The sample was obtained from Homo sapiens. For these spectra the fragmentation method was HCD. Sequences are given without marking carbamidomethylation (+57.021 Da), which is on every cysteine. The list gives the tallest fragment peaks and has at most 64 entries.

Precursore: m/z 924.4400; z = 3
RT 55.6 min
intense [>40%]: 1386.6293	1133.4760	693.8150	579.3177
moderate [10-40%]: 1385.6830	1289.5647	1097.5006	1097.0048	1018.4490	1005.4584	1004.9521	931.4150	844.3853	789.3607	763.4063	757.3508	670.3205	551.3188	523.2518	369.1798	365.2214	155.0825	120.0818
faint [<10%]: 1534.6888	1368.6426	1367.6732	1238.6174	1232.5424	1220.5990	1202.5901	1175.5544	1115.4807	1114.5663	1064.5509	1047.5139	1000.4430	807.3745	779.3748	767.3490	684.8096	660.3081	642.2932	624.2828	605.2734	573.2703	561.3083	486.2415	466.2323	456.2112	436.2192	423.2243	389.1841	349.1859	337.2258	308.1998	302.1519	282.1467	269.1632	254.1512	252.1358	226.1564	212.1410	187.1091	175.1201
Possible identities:
1. DVGPPIPSPGFSSFPGVDSSSSFSSSSR 99%
PTMs: none
Precursor mass error: +9.4 ppm
Share of listed intensity explained: 86%
Bond coverage: 19 of 27
Taxon: Homo sapiens
Order taken from the database: D1-P4, P7-S8, P9-F11
Fragment ions: 175.1201: y1, 349.1859: y3, 436.2192: y4, 523.2518: y5, 670.3205: y6, 757.3508: y7, 844.3853: y8, 931.4150: y9, 1018.4490: y10, 1133.4760: y11, 1232.5424: y12, 1289.5647: y13, 1386.6293: y14, 693.8150: y14 2+, 767.3490: y15 2+, 1004.9521: y20 2+, 1097.0048: y22 2+, 369.1798: b4, 466.2323: b5, 579.3177: b6, 763.4063: b8, 1064.5509: b11, 1238.6174: b13, 1385.6830: b14, 1000.4430: y10-H2O, 1115.4807: y11-H2O, 684.8096: y14-H2O 2+, 561.3083: b6-H2O, 1220.5990: b13-H2O, 1367.6732: b14-H2O, 187.1091: a2, 551.3188: a6, 155.0825: int GP, 252.1358: int GPP, 254.1512: int VGP, 282.1467: int PSP, 302.1519: int PGF, 308.1998: int PPI, 365.2214: int GPPI, 389.1841: int SPGF, 456.2112: int PGVDS, 486.2415: int PSPGF, 573.2703: int PSPGFS, 120.0818: imm(F), 1005.4584: y20 2+ 13C, 1097.5006: y22 2+ 13C